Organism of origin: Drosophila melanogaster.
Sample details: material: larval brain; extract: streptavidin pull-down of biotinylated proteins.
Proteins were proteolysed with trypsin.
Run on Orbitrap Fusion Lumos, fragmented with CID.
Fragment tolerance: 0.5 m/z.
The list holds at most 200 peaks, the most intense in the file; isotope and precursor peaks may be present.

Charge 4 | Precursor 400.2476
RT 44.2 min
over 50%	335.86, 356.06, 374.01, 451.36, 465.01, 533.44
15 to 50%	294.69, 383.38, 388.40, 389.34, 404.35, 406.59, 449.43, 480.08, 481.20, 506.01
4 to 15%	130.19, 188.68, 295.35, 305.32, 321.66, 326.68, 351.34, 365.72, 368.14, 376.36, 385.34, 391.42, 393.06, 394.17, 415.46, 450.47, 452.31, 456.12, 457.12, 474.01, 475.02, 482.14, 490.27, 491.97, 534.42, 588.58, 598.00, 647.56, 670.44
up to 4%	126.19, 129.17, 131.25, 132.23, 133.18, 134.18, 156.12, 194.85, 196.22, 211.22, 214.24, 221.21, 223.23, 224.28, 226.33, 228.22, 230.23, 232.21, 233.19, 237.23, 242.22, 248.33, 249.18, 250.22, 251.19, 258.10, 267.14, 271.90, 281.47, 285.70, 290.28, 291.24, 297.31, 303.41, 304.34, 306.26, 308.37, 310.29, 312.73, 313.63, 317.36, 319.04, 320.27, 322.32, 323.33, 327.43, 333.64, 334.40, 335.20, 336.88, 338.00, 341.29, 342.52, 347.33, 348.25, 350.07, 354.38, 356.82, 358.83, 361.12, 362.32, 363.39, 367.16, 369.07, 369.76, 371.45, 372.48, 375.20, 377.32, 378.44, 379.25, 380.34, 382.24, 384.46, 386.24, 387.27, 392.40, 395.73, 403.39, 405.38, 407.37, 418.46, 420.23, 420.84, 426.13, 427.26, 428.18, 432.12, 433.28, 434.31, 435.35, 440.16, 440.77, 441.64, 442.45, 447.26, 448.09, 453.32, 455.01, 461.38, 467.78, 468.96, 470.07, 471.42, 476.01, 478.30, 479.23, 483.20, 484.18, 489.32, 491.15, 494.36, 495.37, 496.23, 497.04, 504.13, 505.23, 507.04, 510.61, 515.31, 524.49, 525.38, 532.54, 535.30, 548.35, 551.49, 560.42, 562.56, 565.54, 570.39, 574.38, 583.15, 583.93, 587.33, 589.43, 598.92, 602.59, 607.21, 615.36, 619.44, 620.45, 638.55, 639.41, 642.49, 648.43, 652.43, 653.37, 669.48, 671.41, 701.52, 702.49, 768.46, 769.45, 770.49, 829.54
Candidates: {"(+304.21)-VEHVQLHK(+304.21)": 0.95}
Formula: C60[13C]14H122N16[15N]4O18; Matched intensity: 52%; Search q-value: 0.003; Neutral mass: 1596.961 Da; Stretches of unproven order: none
What each peak is:
- 465.01: y5^2
- 533.44: b2 or y6^2
- 451.36: y1
- 356.06: y6^3
- 335.86: b3^2
- 449.43: b5^2
- 383.38: b7^3
- 506.01: b6^2
- 294.69: y2^2
- 404.35: b1
- 588.58: y2
- 351.34: y3^2
- 385.34: b4^2
- 415.46: y4^2
- 598.00: y7^2
- 452.31: y1+i
- 670.44: b3
- 589.43: y2+i
- 405.38: b1+i
- 701.52: y3
- 671.41: b3+i
- 702.49: y3+i